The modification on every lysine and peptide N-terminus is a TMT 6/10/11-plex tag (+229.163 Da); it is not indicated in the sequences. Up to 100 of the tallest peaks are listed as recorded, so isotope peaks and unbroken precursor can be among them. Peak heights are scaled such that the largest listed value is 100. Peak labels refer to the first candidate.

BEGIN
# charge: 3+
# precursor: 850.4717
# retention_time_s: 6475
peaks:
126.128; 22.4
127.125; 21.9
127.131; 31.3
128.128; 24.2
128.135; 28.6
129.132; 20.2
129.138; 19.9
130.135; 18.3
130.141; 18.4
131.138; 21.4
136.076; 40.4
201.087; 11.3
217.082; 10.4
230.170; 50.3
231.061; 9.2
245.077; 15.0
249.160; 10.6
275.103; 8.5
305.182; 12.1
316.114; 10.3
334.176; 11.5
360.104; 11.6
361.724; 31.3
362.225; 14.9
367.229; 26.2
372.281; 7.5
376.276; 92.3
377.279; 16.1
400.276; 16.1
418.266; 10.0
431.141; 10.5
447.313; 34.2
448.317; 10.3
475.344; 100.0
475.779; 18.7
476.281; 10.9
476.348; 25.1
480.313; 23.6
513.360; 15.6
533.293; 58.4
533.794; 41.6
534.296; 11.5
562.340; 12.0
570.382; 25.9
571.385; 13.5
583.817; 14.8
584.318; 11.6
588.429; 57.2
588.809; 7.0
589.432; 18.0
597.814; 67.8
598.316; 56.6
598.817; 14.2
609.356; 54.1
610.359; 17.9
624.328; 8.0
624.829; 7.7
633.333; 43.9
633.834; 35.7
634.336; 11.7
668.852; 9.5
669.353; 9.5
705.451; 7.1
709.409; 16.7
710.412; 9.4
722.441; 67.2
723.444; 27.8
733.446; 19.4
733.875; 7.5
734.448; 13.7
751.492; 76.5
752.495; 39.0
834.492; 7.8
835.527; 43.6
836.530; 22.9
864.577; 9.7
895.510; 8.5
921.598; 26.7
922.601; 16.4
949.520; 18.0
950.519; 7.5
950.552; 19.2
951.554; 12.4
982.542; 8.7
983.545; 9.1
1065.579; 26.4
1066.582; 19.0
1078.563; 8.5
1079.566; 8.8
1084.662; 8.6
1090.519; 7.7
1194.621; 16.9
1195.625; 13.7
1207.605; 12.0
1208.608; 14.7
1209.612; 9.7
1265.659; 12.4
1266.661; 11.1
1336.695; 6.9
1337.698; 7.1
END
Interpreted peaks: y1 +K = 376.276, y2 +V = 475.344, y3 +I = 588.429, y4 +Y = 751.492, y5 +I = 864.577, y6 +G = 921.598, y7 +Y = 1084.662, b1 +H = 367.229, b2 +I = 480.313, b3 +E = 609.356, b3^2 = 305.182, b4 +L = 722.441, b4^2 = 361.724, b5 +I = 835.527, b5^2 = 418.266, b6 +D = 950.552, b6^2 = 475.779, b7 +D = 1065.579, b7^2 = 533.293, b8 +E = 1194.621, b8^2 = 597.814, b9 +A = 1265.659, b9^2 = 633.333, b10 +A = 1336.695, b10^2 = 668.852, b8-18^2 = 588.809, b9-18^2 = 624.328, b17-18^2 = 1078.563, internal EA = 201.087, internal DE-28 = 217.082, internal DD = 231.061, internal DE = 245.077, internal DEA = 316.114, internal YGI = 334.176, internal DDE = 360.104, internal DDEA = 431.141, Y immonium = 136.076, cleaved tag = 230.170, reporter ion = 126.128, reporter ion = 127.125, reporter ion = 127.131, reporter ion = 128.128, reporter ion = 128.135, reporter ion = 129.132, reporter ion = 129.138, reporter ion = 130.135, reporter ion = 130.141, reporter ion = 131.138, b4^2 iso1 = 362.225, y1 iso1 = 377.279, b6^2 iso1 = 476.281, y2 iso1 = 476.348, b7^2 iso1 = 533.794, b7^2 iso2 = 534.296, y3 iso1 = 589.432, b8^2 iso1 = 598.316, b8^2 iso2 = 598.817, b3 iso1 = 610.359, b9-18^2 iso1 = 624.829, b9^2 iso1 = 633.834, b9^2 iso2 = 634.336, b10^2 iso1 = 669.353, b4 iso1 = 723.444, y4 iso1 = 752.495, b5 iso1 = 836.530, y6 iso1 = 922.601, b6 iso1 = 951.554, b7 iso1 = 1066.582, b8 iso1 = 1195.625, b9 iso1 = 1266.661, b10 iso1 = 1337.698
Assignment: HIELIDDEAAEYGIYIVK
Posterior probability: 0.99
Next best: -
Modified residues: only the fixed ones
Chemical formula: C112[13C]8H187N23[15N]2O35
Monoisotopic mass: 2548.3831 Da
Share of listed intensity explained: 83%
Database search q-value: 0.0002
Protein match: Hulk, isoform F (hlk, E1JGY6)
Position in protein: 1056-1073
Measured neutral mass: 2548.393 Da
Residues the ladder does not order: none

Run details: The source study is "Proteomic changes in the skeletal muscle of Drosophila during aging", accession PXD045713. The biological material was derived from Drosophila melanogaster. Protein cleavage by trypsin. Instrument: Orbitrap Fusion, HCD.